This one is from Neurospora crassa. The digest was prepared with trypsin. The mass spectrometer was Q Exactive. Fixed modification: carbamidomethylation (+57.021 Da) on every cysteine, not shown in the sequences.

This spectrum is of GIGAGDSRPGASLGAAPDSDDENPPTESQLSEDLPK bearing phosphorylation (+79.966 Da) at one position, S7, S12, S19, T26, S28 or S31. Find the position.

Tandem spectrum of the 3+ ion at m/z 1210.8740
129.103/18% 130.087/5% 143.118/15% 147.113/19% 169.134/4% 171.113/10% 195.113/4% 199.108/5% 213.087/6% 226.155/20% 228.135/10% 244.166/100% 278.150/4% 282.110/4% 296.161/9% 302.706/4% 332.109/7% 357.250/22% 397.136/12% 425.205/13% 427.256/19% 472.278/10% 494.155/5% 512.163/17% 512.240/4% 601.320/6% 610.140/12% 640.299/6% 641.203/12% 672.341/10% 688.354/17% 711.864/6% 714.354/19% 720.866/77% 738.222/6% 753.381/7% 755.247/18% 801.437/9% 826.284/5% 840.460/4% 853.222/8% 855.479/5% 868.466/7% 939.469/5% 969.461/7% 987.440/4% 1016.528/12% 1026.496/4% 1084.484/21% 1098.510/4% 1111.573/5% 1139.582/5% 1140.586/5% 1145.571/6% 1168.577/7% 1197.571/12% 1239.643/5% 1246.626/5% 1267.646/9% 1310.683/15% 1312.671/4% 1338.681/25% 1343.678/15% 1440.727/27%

site: S19 | peptide: GIGAGDSRPGASLGAAPDS[+79.9663]DDENPPTESQLSEDLPK. There is a fit between b13+ at 1139.582, b15+ at 1267.646 and b16+ at 1338.681 and S19, and none between b13+ at 1139.582, b15+ at 1267.646 and b16+ at 1338.681 and S12. Localization to S19 is in line with y13++ at 720.866, y12+ at 1343.678 and y13+ at 1440.727; localization to T26 is not. Take y13++ at 720.866, y12+ at 1343.678 and y13+ at 1440.727: this evidence fits S19 and not S28.

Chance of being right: 99%
Peak assignments: y1-H2O+ = 129.103; y1-NH3+ = 130.087; a2+ = 143.118; y1+ = 147.113; b2+ = 171.113; int. PP = 195.113; int. PT = 199.108; int. PD = 213.087; y2-H2O+ = 226.155; b3+ = 228.135; y2+ = 244.166; int. PPT-H2O = 278.150; int. PPT = 296.161; int. SED = 332.109; y3+ = 357.250; int. PPTE = 425.205; y4+ = 472.278; int. PPTES = 512.240; y5+ = 601.320; int. PDS[+79.9663]DD = 610.140; int. PPTESQ = 640.299; y12++ = 672.341; y6+ = 688.354; y13-H2O++ = 711.864; b8+ = 714.354; y13++ = 720.866; y7+ = 801.437; b11+ = 939.469; y9+ = 1016.528; b12+ = 1026.496; b13+ = 1139.582; b13+ isotope = 1140.586; y10+ = 1145.571; a15+ = 1239.643; y11+ = 1246.626; b15+ = 1267.646; a16+ = 1310.683; b16+ = 1338.681; y12+ = 1343.678; y13+ = 1440.727